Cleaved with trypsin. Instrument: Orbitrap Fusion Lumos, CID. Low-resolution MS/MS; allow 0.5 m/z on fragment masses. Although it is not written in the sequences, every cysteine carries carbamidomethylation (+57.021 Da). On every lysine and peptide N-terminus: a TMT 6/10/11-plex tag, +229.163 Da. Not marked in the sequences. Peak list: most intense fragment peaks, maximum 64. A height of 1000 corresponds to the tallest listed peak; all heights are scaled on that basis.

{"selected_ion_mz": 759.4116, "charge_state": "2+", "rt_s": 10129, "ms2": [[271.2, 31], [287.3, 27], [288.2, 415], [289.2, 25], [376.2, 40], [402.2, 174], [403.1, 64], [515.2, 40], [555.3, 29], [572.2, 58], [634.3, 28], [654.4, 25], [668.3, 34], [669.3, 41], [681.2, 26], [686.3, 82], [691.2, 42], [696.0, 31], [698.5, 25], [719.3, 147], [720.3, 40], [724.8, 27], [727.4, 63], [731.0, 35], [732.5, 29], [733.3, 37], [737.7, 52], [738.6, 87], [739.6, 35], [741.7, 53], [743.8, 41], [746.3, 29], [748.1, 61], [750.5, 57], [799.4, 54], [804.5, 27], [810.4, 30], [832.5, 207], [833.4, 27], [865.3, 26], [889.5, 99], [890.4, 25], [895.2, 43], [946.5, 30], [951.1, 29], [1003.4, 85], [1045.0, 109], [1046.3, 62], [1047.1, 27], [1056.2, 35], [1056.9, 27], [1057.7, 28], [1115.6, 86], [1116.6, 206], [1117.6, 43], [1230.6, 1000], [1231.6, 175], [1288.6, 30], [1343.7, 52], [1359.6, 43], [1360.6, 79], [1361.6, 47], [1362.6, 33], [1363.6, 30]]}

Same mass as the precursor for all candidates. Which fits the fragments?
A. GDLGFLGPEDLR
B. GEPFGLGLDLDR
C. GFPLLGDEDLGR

A = GDLGFLGPEDLR.

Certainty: 0.99
Annotation: y2-17 at 271.2, y2 at 288.2, b2 at 402.2, b4 at 572.2, y6-18 at 668.3, y6-17 at 669.3, y6 at 686.3, b5 at 719.3, b5 isotope at 720.3, p-18^2 at 750.5, y7 at 799.4, a6 at 804.5, b6 at 832.5, b6 isotope at 833.4, b7 at 889.5, b7 isotope at 890.4, y8 at 946.5, y9 at 1003.4, b9 at 1115.6, y10 at 1116.6, y10 isotope at 1117.6, b10 at 1230.6, y11 at 1231.6, b11 at 1343.7